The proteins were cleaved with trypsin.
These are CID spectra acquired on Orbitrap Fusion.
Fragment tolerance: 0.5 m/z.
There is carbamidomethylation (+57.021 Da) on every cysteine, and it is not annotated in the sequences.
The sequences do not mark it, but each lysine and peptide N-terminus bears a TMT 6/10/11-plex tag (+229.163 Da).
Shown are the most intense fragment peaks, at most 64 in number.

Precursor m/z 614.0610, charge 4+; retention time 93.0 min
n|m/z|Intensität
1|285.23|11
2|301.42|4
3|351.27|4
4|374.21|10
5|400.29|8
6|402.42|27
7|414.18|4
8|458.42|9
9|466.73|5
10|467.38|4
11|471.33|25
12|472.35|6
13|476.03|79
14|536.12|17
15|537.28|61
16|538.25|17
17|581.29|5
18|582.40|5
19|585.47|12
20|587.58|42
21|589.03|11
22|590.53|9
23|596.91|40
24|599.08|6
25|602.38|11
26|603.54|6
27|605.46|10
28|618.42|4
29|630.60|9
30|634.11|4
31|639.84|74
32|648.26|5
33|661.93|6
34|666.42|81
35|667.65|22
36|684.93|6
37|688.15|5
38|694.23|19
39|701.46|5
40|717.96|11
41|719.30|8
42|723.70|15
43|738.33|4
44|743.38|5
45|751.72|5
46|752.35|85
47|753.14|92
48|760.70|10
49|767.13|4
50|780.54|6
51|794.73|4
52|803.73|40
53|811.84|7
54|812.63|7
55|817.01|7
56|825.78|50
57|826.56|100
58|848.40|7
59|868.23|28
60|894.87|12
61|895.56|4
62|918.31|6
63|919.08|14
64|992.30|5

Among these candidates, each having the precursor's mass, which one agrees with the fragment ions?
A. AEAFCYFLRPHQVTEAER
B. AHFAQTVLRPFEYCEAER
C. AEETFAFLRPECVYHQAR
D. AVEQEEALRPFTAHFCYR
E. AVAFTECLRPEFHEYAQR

Selected: E, AVAFTECLRPEFHEYAQR. Count the b and y ions that match: 9 for A, 7 for B, 8 for C, 7 for D and 29 for E.

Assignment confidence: 99%
Fragment matches: 285.23: y2-H2O, 301.42: b1, 374.21: y3, 400.29: b2, 402.42: y6^2, 471.33: b3, 472.35: b3 M+1, 476.03: y7^2, 536.12: y12^3, 537.28: y4, 538.25: y4 M+1, 589.03: y9^2, 590.53: a4, 596.91: b13^3, 618.42: b4, 630.60: b9-H2O^2, 639.84: b9^2 or b14^3, 648.26: y5-H2O, 666.42: y5, 694.23: b15^3, 701.46: b5-H2O, 717.96: b16^3, 719.30: b5, 723.70: y11^2, 752.35: b11^2, 760.70: b17^3, 803.73: y12^2, 825.78: b12^2, 848.40: b6, 868.23: y13^2, 894.87: b13^2, 992.30: y15^2